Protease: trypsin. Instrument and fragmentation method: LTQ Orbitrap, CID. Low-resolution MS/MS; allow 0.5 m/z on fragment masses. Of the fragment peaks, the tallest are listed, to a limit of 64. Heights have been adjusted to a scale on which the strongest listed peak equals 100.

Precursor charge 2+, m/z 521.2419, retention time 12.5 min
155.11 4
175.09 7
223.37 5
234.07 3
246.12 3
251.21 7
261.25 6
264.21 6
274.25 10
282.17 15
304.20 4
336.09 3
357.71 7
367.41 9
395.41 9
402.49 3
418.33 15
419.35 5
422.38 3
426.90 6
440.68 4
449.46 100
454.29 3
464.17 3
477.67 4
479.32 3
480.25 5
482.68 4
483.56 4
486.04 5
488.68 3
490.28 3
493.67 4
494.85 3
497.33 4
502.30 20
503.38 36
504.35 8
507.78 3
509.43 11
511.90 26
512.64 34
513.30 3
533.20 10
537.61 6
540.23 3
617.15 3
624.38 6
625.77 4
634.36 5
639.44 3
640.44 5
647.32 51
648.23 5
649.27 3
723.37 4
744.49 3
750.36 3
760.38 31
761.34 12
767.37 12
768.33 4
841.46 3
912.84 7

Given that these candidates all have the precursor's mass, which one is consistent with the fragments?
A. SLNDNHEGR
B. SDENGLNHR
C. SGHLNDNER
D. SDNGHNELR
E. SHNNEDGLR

Select C (SGHLNDNER).

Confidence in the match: firm, 99%
Peak identities: {"175.09": "y1", "304.20": "y2", "418.33": "y3", "533.20": "y4", "647.32": "y5", "760.38": "y6", "449.46": "y7++", "282.17": "b3", "395.41": "b4", "509.43": "b5", "624.38": "b6", "264.21": "b3-H2O", "512.64": "prec-H2O++", "419.35": "y3 isotope", "648.23": "y5 isotope", "761.34": "y6 isotope"}